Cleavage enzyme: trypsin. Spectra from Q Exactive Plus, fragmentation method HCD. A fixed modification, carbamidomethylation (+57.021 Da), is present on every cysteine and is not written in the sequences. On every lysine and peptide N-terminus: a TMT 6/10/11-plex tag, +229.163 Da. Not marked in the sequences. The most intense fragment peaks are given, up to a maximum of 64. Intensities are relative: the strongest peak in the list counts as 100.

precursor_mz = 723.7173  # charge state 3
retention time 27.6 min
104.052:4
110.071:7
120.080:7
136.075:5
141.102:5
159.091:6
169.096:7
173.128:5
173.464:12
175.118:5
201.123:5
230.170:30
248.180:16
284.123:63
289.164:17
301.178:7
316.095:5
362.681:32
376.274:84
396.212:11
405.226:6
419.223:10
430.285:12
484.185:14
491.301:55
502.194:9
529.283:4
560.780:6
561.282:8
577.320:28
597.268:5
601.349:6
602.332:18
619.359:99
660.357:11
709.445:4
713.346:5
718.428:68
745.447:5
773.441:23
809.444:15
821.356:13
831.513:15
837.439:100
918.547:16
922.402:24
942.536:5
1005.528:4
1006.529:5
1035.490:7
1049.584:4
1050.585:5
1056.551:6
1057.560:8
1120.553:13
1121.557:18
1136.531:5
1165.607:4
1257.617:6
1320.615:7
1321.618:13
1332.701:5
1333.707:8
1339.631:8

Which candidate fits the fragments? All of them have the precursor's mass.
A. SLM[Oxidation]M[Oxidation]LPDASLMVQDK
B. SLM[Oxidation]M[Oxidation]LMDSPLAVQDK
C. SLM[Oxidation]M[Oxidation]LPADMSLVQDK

(C)
Compare the matched b and y ions: 10 for A, 8 for B and 13 for C.

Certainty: confident
Peak assignments: 104.052: immonium M, 141.102: internal PA-CO, 169.096: internal PA, 173.128: internal SL-CO, 201.123: internal SL, 230.170: whole tag, 284.123: internal PAD, 301.178: y3-H2O^2+, 376.274: y1, 430.285: b2, 491.301: y2, 502.194: internal PADMS, 577.320: b3, 601.349: y3-H2O, 602.332: y3-NH3, 619.359: y3, 660.357: b4-CH4SO, 718.428: y4, 773.441: b5-CH4SO, 809.444: a5, 831.513: y5, 837.439: b5, 918.547: y6, 1005.528: b7, 1006.529: b7 13C, 1049.584: y7, 1050.585: y7 13C, 1056.551: b8-CH4SO, 1057.560: b8-CH4SO 13C, 1120.553: b8, 1121.557: b8 13C, 1320.615: b10-H2O, 1332.701: y10